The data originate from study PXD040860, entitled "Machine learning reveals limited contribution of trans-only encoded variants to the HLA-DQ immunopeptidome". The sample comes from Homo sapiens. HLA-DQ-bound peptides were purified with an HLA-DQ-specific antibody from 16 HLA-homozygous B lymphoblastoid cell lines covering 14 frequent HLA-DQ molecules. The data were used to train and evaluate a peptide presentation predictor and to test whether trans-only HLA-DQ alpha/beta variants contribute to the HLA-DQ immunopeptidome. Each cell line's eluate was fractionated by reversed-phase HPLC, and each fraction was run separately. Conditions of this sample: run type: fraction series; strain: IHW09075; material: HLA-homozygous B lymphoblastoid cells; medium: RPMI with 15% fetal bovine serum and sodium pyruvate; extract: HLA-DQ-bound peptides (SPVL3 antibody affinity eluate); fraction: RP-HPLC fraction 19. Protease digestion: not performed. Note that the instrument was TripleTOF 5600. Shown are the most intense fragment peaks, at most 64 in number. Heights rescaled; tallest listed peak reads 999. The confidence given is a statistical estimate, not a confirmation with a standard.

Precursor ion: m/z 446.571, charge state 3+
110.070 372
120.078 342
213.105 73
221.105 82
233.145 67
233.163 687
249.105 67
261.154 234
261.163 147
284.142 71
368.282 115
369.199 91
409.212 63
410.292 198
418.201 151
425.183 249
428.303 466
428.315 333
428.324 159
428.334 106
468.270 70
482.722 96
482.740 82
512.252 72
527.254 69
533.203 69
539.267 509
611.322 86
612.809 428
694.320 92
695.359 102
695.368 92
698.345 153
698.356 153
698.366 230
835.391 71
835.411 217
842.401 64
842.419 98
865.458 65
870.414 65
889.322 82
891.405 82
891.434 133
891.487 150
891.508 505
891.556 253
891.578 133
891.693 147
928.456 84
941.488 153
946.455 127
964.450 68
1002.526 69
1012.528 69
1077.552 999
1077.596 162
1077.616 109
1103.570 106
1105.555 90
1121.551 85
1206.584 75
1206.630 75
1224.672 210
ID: LFIEHSVEVAHG
Confidence in the match: 99%
Elemental formula: C61H92N16O18
Explained intensity: 43%
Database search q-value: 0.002
Protein match: Lysosomal-associated transmembrane protein 5 (LAPTM5, Q13571)
Location: 35-46
Species: Homo sapiens
Order not shown by the fragments: E8-V9, H11-G12
Fragment matches:
110.070 372 immonium H
120.078 342 immonium F
213.105 73 y2
221.105 82 ?
233.145 67 ?
233.163 687 a2
249.105 67 ?
261.154 234 ?
261.163 147 b2
284.142 71 y3
368.282 115 ?
369.199 91 ?
409.212 63 y8-H2O^2+
410.292 198 ?
418.201 151 y8^2+
425.183 249 ?
428.303 466 ?
428.315 333 ?
428.324 159 ?
428.334 106 ?
468.270 70 ?
482.722 96 y9^2+
482.740 82 ?
512.252 72 y5
527.254 69 ?
533.203 69 ?
539.267 509 y10^2+
611.322 86 y6
612.809 428 y11^2+
694.320 92 ?
695.359 102 ?
695.368 92 ?
698.345 153 y7
698.356 153 ?
698.366 230 ?
835.391 71 ?
835.411 217 y8
842.401 64 ?
842.419 98 ?
865.458 65 ?
870.414 65 ?
889.322 82 ?
891.405 82 ?
891.434 133 ?
891.487 150 ?
891.508 505 ?
891.556 253 ?
891.578 133 ?
891.693 147 ?
928.456 84 ?
941.488 153 ?
946.455 127 y9-H2O
964.450 68 y9
1002.526 69 ?
1012.528 69 ?
1077.552 999 y10
1077.596 162 ?
1077.616 109 ?
1103.570 106 ?
1105.555 90 ?
1121.551 85 ?
1206.584 75 y11-H2O
1206.630 75 ?
1224.672 210 ?